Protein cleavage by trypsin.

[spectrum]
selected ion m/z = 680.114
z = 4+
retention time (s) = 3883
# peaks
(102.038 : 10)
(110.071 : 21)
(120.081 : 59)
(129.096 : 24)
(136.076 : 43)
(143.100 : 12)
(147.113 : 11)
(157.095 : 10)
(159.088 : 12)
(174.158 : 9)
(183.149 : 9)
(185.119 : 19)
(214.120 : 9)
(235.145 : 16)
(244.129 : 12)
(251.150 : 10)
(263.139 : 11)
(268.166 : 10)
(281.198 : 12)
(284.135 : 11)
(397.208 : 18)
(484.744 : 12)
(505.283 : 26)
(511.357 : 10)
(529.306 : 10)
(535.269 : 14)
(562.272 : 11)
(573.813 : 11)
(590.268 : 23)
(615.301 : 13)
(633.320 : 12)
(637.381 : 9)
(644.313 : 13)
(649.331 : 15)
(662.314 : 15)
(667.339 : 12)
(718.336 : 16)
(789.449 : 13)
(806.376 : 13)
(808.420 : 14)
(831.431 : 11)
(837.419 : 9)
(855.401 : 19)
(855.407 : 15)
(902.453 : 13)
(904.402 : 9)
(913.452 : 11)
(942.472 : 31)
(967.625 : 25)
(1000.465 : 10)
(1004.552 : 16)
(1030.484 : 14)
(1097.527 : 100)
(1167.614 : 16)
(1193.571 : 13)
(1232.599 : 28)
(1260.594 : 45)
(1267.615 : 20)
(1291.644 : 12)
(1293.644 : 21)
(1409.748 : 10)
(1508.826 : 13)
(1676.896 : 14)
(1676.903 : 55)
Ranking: {"LHLESSFQVPAVELYNTFIEKPR": "90%"}
Molecular formula: C126H193N31O36
Monoisotopic mass: 2716.4225 Da
Intensity explained: 32%
Bond coverage: 10 of 22
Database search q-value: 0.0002
Measured neutral mass: 2716.427 Da
Residues whose order the peaks leave open: L1-H2, L3-S6, F7-Q8, P10-A11, E13-L14, N16-T17, F18-I19, E20-R23
Annotation: immonium H (110.071), immonium F (120.081), immonium Y (136.076), b2 (251.150), int VPA (268.166), int PAVE (397.208), y4 (529.306), b6-H2O (649.331), b6 (667.339), y6 (789.449), b8 (942.472), y8 (1004.552), y9 (1167.614), b12-NH3 (1291.644), y11 (1409.748), y12 (1508.826), y14 (1676.903)